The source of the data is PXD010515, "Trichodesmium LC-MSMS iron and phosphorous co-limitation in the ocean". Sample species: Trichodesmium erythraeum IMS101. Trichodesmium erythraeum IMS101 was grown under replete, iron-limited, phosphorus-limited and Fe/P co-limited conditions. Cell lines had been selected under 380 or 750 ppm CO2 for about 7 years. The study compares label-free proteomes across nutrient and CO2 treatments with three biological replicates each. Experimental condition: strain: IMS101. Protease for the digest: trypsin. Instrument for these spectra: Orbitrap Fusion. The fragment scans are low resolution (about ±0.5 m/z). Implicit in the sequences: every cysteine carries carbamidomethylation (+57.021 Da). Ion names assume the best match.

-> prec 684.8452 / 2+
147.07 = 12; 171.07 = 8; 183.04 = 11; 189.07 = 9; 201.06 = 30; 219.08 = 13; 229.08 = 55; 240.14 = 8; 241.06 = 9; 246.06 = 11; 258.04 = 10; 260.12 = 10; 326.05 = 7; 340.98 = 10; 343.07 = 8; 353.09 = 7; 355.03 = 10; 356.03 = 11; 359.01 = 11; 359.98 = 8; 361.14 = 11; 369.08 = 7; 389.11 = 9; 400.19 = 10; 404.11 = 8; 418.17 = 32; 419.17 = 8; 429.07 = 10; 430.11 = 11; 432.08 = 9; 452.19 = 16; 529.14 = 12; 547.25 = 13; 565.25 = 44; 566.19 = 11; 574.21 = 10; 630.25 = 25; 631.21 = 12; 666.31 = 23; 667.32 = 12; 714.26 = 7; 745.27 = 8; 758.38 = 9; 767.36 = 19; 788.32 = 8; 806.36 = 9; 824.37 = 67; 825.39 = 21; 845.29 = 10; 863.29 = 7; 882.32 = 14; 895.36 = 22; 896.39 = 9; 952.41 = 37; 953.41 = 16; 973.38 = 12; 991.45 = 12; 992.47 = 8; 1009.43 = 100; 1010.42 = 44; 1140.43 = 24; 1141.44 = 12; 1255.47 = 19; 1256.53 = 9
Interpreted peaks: 147.07 = y1; 260.12 = y2; 361.14 = y3; 418.17 = y4; 565.25 = y5; 666.31 = y6; 767.36 = y7; 824.37 = y8; 895.36 = y9; 952.41 = y10; 1009.43 = y11; 1140.43 = y12; 1255.47 = y13; 229.08 = b2; 400.19 = y4-H2O; 547.25 = y5-H2O; 806.36 = y8-H2O; 991.45 = y11-H2O; 201.06 = a2; 389.11 = a4; 574.21 = a7; 419.17 = y4+i; 566.19 = y5+i; 667.32 = y6+i; 825.39 = y8+i; 896.39 = y9+i; 953.41 = y10+i; 1010.42 = y11+i; 1141.44 = y12+i; 1256.53 = y13+i
Candidate: IDMGGAGTTFGTIK - 0.99
PTMs: none | Chemical formula: C59H97N15O20S | Precursor mass error: +0.3 ppm | Matched intensity: 67% | Bond coverage: 13 of 13 | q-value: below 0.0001 | Protein: Probable cytosol aminopeptidase (pepA, Q11A96) | Order not shown by the fragments: none